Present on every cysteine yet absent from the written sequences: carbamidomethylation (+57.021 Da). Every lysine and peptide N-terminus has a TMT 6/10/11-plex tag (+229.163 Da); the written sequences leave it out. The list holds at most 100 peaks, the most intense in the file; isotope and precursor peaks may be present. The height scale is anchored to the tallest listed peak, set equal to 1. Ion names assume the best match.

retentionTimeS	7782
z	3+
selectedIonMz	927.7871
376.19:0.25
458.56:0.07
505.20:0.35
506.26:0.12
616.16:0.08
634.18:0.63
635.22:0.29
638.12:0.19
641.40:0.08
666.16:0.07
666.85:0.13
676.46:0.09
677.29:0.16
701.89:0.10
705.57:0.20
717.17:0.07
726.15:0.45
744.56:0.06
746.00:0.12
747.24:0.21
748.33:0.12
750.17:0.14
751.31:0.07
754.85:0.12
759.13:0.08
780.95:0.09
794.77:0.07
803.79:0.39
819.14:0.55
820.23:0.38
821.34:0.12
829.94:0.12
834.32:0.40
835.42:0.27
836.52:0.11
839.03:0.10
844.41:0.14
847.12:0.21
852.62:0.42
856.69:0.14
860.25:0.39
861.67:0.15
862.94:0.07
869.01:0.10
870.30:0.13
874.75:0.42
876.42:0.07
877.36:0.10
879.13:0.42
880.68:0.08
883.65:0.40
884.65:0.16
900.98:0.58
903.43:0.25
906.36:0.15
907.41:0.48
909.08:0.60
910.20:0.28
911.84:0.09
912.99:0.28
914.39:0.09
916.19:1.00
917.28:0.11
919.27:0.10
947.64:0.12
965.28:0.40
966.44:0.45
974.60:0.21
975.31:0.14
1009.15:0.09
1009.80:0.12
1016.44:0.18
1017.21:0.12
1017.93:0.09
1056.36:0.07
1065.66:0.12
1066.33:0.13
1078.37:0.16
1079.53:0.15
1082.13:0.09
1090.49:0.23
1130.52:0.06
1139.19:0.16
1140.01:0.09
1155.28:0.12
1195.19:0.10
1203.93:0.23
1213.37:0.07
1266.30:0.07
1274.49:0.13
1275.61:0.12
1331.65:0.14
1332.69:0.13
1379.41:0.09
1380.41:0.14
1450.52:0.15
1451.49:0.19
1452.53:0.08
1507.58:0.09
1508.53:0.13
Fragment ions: 376.19 -> y1, 505.20 -> y2, 634.18 -> y3, 747.24 -> y4, 834.32 -> y5, 1078.37 -> y7, 1274.49 -> y9, 1331.65 -> y10, 666.16 -> y10 2+, 701.89 -> y11 2+, 759.13 -> y12 2+, 1016.44 -> y17 2+, 1082.13 -> y18 2+, 750.17 -> b4, 1379.41 -> b10, 1450.52 -> b11, 726.15 -> b11 2+, 1507.58 -> b12, 852.62 -> b14 2+, 909.08 -> b15 2+, 974.60 -> b16 2+, 1017.93 -> b17 2+, 616.16 -> y3-H2O, 458.56 -> b6-H3PO4 2+, 641.40 -> b10-H3PO4 2+, 803.79 -> b14-H3PO4 2+, 965.28 -> y6 or b16-H2O 2+, 1139.19 -> y19 2+ or b19 2+, 506.26 -> y2 isotope, 635.22 -> y3 isotope, 748.33 -> y4 isotope, 751.31 -> b4 isotope, 835.42 -> y5 isotope, 1275.61 -> y9 isotope, 1332.69 -> y10 isotope
Putative peptide: QM(ox)NMS(ph)PPPGNAGPVIMSLEEK, low, 60% or QMNM(ox)S(ph)PPPGNAGPVIMSLEEK, low, 40%
These differ only in where the modification sits.

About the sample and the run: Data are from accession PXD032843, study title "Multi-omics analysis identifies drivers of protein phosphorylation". The sample was obtained from Mus musculus. The sample: strain: Collaborative Cross strains (mixed in multiplex); material: liver; treatment: fasted 6 hours; extract: Fe-NTA phosphopeptide enrichment; multiplexed samples: male and female mice of 58 Collaborative Cross strains plus pooled reference. Digestion of the proteins employed trypsin. Tandem mass spectra were obtained by CID. Fragment m/z values are accurate only to about 0.5.